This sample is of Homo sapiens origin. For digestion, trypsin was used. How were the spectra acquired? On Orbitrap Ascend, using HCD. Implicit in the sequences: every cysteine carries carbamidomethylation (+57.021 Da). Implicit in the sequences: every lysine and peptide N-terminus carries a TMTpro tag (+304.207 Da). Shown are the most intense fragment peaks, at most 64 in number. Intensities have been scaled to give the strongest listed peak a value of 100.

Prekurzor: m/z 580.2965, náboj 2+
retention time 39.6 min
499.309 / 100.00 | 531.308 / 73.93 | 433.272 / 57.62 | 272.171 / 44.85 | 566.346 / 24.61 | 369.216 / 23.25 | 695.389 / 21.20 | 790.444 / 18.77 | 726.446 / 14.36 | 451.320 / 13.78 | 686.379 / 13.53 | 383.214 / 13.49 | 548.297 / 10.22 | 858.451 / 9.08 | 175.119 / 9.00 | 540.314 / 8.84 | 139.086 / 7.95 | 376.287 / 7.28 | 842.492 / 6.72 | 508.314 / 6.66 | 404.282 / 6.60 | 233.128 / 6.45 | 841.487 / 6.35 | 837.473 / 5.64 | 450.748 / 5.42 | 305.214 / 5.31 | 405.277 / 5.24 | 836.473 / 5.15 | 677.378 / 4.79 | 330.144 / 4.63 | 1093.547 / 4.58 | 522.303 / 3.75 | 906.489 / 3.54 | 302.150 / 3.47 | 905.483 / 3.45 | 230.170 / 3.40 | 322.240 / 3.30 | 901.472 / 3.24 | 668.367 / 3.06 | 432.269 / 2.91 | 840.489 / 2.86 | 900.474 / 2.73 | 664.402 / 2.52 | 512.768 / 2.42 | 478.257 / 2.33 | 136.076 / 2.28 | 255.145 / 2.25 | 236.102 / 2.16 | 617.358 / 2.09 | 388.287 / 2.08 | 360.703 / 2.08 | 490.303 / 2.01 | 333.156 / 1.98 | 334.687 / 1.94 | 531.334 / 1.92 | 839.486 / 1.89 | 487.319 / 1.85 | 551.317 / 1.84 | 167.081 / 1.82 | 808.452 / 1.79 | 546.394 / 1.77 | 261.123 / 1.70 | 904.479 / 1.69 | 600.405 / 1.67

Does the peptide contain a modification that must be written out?
Yes. Mods: oxidation on M2 and phosphorylation on S5.

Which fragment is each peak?
y1 = 175.119; y2-NH3 = 255.145; y2 = 272.171; tag ion = 305.214; a1 = 376.287; b1 = 404.282; b2-CH4SO = 487.319; parent-H3PO4++ = 531.308; parent-CH4SO++ = 548.297; b2 = 551.317; b3-CH4SO = 600.405; b3 = 664.402; b5-H3PO4 = 790.444

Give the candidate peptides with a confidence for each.
VM[Oxidation]IGS[Phospho]PR (secure, 98%)

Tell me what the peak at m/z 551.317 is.
For m/z 551.317, the assignment is b2: the first 2 residues (VM), charge 1+.

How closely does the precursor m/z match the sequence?
Referenced to the computed m/z of 580.2969, the error is -0.7 ppm.